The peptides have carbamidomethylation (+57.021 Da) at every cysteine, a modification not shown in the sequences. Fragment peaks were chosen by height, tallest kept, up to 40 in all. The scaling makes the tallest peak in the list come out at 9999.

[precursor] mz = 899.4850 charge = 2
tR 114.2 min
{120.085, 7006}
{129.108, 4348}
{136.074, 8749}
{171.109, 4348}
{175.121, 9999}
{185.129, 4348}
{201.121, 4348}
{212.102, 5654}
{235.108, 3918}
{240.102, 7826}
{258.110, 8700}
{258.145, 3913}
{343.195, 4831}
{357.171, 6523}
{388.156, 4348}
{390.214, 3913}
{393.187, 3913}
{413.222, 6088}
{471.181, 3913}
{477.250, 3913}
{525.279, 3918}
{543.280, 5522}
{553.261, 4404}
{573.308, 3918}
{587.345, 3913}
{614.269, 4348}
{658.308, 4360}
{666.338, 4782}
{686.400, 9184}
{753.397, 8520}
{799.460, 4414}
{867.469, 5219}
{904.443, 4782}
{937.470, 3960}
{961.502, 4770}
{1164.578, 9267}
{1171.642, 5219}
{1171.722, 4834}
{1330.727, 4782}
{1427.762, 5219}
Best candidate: [+42.0106]-SQIQQGMALLIAAFHK
Confidence: 60%
Could also be: VSATHGEGKTISTPTRR (confidence 5%)
Different peptides fit this precursor.
Neutral mass: 1796.955 Da
Peak assignments (top candidate): 573.31 [y5], 686.40 [y6], 1427.76 [y13], 258.11 [b2], 240.10 [b2-H2O], 343.20 [a3]

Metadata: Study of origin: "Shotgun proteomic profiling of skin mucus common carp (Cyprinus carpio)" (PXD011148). The sample analysed here came from Cyprinus carpio. Experimental condition: material: skin mucus; treatment: Ichthyophthirius multifiliis exposure by cohabitation; time: 1 day post-exposure; group: exposed 1 day. Cleavage enzyme: trypsin. Recorded on TripleTOF 5600.